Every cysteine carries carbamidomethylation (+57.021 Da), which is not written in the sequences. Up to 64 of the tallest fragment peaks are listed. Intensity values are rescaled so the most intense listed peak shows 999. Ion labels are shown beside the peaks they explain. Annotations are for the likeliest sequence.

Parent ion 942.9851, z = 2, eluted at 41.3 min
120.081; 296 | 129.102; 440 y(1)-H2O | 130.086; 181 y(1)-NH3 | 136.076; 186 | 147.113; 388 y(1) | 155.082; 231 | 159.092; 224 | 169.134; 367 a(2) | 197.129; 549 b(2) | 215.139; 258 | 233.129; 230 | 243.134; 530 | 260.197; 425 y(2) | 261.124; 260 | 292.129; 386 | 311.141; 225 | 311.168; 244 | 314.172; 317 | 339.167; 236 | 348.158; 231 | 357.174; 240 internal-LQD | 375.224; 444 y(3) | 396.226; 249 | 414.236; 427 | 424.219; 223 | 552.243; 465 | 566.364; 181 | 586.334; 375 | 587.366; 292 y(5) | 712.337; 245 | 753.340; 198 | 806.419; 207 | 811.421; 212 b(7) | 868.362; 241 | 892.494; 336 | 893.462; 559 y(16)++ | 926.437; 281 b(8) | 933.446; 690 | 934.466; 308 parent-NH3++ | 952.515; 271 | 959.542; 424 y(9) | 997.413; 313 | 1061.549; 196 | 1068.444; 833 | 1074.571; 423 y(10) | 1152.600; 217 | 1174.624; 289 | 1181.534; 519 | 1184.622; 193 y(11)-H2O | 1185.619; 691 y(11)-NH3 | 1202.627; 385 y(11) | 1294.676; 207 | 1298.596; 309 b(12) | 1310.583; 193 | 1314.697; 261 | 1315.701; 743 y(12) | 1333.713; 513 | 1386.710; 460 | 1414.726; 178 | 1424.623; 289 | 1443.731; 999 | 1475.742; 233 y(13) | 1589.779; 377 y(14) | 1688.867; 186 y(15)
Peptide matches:
  VPVNCLQDGSLDLVDLK (strong)
Mods: only the fixed ones; Monoisotopic mass: 1883.9663 Da; Error: -5.6 ppm; Share of listed intensity explained: 39%; Bonds covered: 12 of 16; From protein: Glycine dehydrogenase (decarboxylating), mitochondrial (GCV2, P49095); Protein's organism: Saccharomyces cerevisiae; Precursor neutral mass: 1883.956 Da; Cleavage: one end was not made by the enzyme; Stretches of unproven order: G9-D12, L13-V14

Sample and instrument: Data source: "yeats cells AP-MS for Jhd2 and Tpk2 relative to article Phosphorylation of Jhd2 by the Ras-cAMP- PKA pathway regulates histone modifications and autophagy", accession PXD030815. Species of origin: Saccharomyces cerevisiae. Recorded for this sample: material: affinity-purified protein complexes from cell lysate; medium: YPD rich medium; time: grown to OD600 1.0; extract: anti-FLAG or IgG bead affinity purification, on-bead trypsin digest. The digest was prepared with trypsin. Instrument: Q Exactive HF; fragmentation: HCD.